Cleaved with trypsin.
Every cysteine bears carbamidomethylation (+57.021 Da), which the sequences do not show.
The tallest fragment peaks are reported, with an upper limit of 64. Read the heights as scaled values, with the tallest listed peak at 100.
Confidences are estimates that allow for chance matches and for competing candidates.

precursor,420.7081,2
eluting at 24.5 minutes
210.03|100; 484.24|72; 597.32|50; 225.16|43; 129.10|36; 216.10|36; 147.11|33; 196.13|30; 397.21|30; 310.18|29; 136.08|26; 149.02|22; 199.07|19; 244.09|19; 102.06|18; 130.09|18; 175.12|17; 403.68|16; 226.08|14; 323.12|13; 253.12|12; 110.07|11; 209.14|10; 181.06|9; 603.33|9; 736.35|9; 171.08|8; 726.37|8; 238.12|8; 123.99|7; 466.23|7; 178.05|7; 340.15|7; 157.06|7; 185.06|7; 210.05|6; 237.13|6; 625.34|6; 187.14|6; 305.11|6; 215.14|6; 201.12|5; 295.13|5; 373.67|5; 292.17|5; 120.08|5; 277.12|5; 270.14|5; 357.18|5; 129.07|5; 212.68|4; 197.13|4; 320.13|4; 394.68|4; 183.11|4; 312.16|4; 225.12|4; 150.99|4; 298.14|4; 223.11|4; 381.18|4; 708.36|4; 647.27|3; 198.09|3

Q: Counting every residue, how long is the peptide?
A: It contains 7 residues.

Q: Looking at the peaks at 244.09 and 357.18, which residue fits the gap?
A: Here the gap is 113.09, a match for leucine or isoleucine (L/I) with its residue mass of 113.08.

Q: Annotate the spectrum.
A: immonium E = 102.06, y(1)-H2O = 129.10, y(1)-NH3 = 130.09, immonium Y = 136.08, y(1) = 147.11, a(2) = 216.10, b(2)-H2O = 226.08, b(2) = 244.09, y(2)-H2O = 292.17, y(2) = 310.18, b(3)-NH3 = 340.15, b(3) = 357.18, y(3) = 397.21, y(4)-H2O = 466.23, y(4) = 484.24, y(5) = 597.32, y(6)-H2O = 708.36, y(6) = 726.37

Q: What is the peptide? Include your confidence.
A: NELSSYK
Probability: 99%
Next best: nothing close

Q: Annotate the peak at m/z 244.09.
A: You are looking at b(2) at m/z 244.09, which corresponds to the first 2 residues (NE), charge 1+.

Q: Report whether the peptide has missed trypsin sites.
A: The peptide contains none.

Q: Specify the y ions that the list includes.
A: y1, y2, y3, y4, y5 and y6.